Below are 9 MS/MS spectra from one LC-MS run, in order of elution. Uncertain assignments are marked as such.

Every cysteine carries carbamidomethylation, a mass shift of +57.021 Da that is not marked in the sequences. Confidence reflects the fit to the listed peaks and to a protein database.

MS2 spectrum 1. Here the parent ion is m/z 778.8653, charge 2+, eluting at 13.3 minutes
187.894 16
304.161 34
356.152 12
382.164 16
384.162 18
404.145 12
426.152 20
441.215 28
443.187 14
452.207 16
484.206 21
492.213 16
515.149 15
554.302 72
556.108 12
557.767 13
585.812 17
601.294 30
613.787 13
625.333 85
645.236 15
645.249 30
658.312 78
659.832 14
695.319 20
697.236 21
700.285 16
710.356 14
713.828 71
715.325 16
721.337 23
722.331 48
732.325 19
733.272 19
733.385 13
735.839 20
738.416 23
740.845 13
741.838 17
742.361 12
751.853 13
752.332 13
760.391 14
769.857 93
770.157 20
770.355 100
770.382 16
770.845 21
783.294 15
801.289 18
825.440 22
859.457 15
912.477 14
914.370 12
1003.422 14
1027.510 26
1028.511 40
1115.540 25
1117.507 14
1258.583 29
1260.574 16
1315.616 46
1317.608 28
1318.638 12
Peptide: (ac)-AQGGSSDSSLALHER - high
Modified residues: acetylation on the N-terminus | Chemical formula: C62H101N21O26 | Calculated monoisotopic mass: 1555.7227 Da | Precursor mass error: -4.2 ppm | Order taken from the database: E14-R15
Ions assigned: 304.161 is y2 +ER, 441.215 is y3 +H, 554.302 is y4 +L, 625.333 is y5 +A, 738.416 is y6 +L, 825.440 is y7 +S, 912.477 is y8 +S, 1027.510 is y9 +D, 557.767 is y10 2+ +S, 601.294 is y11 2+ +S, 1258.583 is y12 +G, 1315.616 is y13 +G, 658.312 is y13 2+, 722.331 is y14 2+ +Q, 356.152 is b4, 443.187 is b5 +S, 645.249 is b7 +SD, 1003.422 is b11, 713.828 is y14-NH3 2+, 426.152 is b5-NH3, 801.289 is b9-H2O, 914.370 is b10-H2O, 769.857 is precursor-H2O 2+, 770.355 is precursor-NH3 2+

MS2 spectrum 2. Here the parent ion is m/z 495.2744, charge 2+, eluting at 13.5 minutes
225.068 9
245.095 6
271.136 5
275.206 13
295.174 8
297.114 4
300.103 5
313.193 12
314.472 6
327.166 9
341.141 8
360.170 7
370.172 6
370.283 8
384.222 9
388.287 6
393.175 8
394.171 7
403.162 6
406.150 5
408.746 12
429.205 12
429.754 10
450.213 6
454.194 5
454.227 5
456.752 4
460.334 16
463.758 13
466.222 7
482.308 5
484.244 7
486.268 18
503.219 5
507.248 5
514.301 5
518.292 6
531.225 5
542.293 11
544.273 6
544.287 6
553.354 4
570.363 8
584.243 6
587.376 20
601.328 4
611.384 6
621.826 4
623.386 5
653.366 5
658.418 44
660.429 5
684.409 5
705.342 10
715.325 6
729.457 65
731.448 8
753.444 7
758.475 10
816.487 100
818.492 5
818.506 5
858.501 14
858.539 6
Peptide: (+26)-M(ox)SAAQALKK - high
Modified residues: an acetaldehyde adduct on the N-terminus and oxidation on M1 | Calculated monoisotopic mass: 988.5376 Da | Precursor mass error: -3.3 ppm | Order taken from the database: none
Ions assigned: 275.206 is y2 +KK, 388.287 is y3 +L, 587.376 is y5 +QA, 658.418 is y6 +A, 729.457 is y7 +A, 816.487 is y8 +S, 408.746 is y8 2+, 403.162 is b4, 531.225 is b5 +Q, 715.325 is b7 +AL, 570.363 is y5-NH3, 584.243 is b6-H2O, 486.268 is precursor-H2O 2+, 271.136 is int. AAQ, 384.222 is int. AQAL

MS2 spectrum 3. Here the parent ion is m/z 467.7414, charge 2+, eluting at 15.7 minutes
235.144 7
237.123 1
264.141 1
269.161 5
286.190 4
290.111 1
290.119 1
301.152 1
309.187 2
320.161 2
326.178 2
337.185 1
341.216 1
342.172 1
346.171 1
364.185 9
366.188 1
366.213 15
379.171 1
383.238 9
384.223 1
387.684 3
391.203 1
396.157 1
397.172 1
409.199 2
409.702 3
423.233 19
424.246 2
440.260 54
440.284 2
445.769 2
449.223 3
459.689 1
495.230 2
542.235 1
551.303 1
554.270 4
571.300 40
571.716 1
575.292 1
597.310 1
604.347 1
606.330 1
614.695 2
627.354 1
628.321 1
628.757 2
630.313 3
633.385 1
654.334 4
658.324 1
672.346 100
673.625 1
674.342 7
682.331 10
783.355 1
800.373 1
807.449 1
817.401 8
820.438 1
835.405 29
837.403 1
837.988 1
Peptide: VYTMGPPR(me) - high
Modified residues: methylation on R8 | Chemical formula: C42H67N11O11S | Calculated monoisotopic mass: 933.4742 Da | Precursor mass error: -6.4 ppm | Order taken from the database: P7-R8
Ions assigned: 286.190 is y2 +PR(me), 383.238 is y3 +P, 440.260 is y4 +G, 571.300 is y5 +M, 672.346 is y6 +T, 835.405 is y7 +Y, 364.185 is b3 +VYT, 495.230 is b4 +M, 269.161 is y2-NH3, 366.213 is y3-NH3, 423.233 is y4-NH3, 554.270 is y5-NH3, 654.334 is y6-H2O, 817.401 is y7-H2O, 409.199 is y7-H2O 2+, 346.171 is b3-H2O, 235.144 is a2, 396.157 is int. YTM

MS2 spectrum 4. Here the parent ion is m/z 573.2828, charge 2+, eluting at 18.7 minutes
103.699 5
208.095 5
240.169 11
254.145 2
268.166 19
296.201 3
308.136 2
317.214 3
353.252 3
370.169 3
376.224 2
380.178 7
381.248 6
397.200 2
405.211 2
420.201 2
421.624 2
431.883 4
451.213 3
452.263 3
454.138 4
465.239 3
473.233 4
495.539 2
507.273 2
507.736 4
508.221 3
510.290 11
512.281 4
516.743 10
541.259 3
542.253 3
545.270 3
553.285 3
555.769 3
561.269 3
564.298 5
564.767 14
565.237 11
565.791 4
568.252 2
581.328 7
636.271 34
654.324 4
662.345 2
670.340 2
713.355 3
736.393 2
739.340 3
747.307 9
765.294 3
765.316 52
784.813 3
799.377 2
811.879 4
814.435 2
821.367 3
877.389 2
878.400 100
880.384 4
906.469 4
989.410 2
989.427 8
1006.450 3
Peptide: (+26)-LQLEACETR - high
Modified residues: an acetaldehyde adduct on the N-terminus | Calculated monoisotopic mass: 1144.5547 Da | Precursor mass error: -3.1 ppm | Order taken from the database: E7-R9
Ions assigned: 405.211 is y3 +ETR, 565.237 is y4 +C, 636.271 is y5 +A, 765.316 is y6 +E, 878.400 is y7 +L, 1006.450 is y8 +Q, 268.166 is b2 +(+26)-LQ, 381.248 is b3 +L, 510.290 is b4 +E, 581.328 is b5 +A, 747.307 is y6-H2O, 989.427 is y8-NH3, 564.298 is b5-NH3, 240.169 is a2, 353.252 is a3, 564.767 is precursor-NH3 2+

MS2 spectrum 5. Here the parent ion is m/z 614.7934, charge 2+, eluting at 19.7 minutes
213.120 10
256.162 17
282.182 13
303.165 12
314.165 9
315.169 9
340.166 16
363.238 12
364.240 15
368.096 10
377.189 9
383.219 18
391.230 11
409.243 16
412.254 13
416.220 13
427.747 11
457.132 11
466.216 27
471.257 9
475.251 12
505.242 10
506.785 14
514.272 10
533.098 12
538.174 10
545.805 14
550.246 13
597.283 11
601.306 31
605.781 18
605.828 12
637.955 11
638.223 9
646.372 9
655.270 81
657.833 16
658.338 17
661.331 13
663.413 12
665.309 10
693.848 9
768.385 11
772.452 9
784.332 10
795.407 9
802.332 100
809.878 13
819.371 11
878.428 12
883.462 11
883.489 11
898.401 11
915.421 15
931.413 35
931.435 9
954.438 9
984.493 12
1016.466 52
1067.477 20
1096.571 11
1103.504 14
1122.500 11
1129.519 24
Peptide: (+26)-VSTIFSSSSCK - moderate
Ions assigned: 655.270 is y6, 802.332 is y7 +F, 915.421 is y8 +I, 1016.466 is y9 +T, 1103.504 is y10 +S, 213.120 is b2 +(+26)-VS, 314.165 is b3 +T, 784.332 is y7-H2O, 898.401 is y8-NH3, 409.243 is b4-H2O, 605.781 is precursor-H2O 2+

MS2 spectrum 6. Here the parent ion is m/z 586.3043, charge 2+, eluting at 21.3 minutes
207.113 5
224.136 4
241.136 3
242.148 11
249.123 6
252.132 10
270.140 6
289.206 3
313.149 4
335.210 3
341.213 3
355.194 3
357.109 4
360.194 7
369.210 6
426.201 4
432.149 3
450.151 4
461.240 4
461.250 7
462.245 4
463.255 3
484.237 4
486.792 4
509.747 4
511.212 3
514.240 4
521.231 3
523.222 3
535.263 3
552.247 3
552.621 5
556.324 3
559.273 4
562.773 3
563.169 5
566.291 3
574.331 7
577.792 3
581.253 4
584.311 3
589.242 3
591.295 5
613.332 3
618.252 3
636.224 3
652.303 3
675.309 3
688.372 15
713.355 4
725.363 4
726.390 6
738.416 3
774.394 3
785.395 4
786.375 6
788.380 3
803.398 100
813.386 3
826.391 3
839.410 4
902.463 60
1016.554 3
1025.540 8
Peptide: (ac)-NLVDNITGQR - moderate
Ions assigned: 360.194 is y3 +GQR, 461.250 is y4 +T, 574.331 is y5 +I, 688.372 is y6 +N, 803.398 is y7 +D, 902.463 is y8 +V, 270.140 is b2 +(ac)-NL, 369.210 is b3 +V, 484.237 is b4 +D, 556.324 is y5-H2O, 785.395 is y7-H2O, 786.375 is y7-NH3, 252.132 is b2-H2O, 581.253 is b5-NH3, 242.148 is a2, 341.213 is a3, 577.792 is precursor-NH3 2+

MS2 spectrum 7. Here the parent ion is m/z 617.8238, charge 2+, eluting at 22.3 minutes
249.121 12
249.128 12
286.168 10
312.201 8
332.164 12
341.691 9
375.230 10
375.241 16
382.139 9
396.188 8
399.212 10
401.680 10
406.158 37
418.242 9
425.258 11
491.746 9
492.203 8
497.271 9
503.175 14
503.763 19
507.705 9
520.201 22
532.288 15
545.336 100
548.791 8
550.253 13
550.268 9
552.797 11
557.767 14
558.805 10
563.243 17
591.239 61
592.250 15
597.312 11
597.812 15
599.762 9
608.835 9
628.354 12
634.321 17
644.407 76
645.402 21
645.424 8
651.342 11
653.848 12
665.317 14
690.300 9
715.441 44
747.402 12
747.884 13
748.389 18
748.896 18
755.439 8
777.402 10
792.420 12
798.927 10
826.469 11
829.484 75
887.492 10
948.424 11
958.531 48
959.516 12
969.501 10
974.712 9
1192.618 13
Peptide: (ac)-AYENAVGILSR - high
Modified residues: acetylation on the N-terminus | Chemical formula: C54H87N15O18 | Calculated monoisotopic mass: 1233.6354 Da | Precursor mass error: -1.9 ppm | Order taken from the database: A1-Y2, G7-I8, L9-R11
Ions assigned: 375.230 is y3 +LSR, 545.336 is y5 +GI, 644.407 is y6 +V, 715.441 is y7 +A, 829.484 is y8 +N, 958.531 is y9 +E, 406.158 is b3 +(ac)-AYE, 520.201 is b4 +N, 591.239 is b5 +A, 690.300 is b6 +V, 503.175 is b4-NH3, 249.121 is a2, 492.203 is a4, 563.243 is a5

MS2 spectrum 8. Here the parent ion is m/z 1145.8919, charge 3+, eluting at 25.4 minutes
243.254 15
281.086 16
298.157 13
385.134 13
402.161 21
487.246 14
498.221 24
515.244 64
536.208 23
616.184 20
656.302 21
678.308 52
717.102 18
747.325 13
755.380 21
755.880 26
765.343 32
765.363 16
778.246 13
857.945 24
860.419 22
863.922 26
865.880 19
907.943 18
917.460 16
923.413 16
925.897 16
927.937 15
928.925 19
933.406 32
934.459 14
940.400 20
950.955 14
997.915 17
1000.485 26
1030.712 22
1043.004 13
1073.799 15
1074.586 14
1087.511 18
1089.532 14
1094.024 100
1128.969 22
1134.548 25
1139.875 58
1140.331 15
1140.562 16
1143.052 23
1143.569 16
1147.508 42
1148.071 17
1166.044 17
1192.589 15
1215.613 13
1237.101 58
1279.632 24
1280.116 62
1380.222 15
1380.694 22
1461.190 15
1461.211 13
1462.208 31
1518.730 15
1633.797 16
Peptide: (ac)-QSSGLYSLSSVVSVTSSSQPVTCNVAHPATNTK - low
Ions assigned: 755.380 is y14 2+, 1000.485 is y19 2+, 1143.052 is y22 2+ +VSV, 1192.589 is y23 2+ +V, 1279.632 is y25 2+ +SS, 1461.211 is y28 2+ +YSL, 402.161 is b4, 515.244 is b5 +L, 678.308 is b6 +Y, 765.343 is b7 +S, 385.134 is b4-NH3, 498.221 is b5-NH3, 747.325 is b7-H2O, 860.419 is b8-H2O, 1134.548 is b11-NH3, 1139.875 is precursor-H2O 3+, 755.880 is y14 2+ 13C

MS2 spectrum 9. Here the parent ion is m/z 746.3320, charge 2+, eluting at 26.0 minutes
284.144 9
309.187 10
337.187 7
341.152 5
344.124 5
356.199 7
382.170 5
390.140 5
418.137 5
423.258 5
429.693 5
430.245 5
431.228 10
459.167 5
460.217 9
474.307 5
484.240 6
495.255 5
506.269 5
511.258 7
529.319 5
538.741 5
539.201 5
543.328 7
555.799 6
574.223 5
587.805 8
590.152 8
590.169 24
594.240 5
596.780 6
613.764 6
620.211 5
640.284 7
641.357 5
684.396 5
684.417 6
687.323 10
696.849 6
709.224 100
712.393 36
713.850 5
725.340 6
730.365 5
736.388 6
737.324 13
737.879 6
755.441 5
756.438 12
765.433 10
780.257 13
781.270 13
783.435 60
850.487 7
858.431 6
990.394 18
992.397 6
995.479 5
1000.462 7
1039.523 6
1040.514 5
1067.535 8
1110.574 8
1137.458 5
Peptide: APSVFPLAPCCGDT - high
Modified residues: only the fixed ones | Chemical formula: C64H98N16O21S2 | Calculated monoisotopic mass: 1490.6534 Da | Precursor mass error: -2.6 ppm | Order taken from the database: A1-V4, P6-L7, P9-C10, C11-T14
Ions assigned: 709.224 is y6, 780.257 is y7 +A, 990.394 is y9 +PL, 1137.458 is y10 +F, 712.393 is b7, 783.435 is b8 +A, 1040.514 is b10 +PC, 337.187 is b4-H2O, 755.441 is a8, 737.324 is precursor-H2O 2+, 431.228 is int. PSVF, 641.357 is int. PSVFPL

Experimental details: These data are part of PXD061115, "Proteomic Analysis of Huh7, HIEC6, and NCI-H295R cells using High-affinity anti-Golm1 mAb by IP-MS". Material from Homo sapiens was analysed. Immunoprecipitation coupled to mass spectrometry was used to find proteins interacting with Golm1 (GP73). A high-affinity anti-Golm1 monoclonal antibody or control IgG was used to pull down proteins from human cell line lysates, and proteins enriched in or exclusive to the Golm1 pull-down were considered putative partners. Recorded for this sample: strain: HIEC-6; treatment: control IgG pull-down; extract: immunoprecipitation. The peptides come from proteins digested with trypsin. MS instrument: Bruker Daltonics timsTOF series.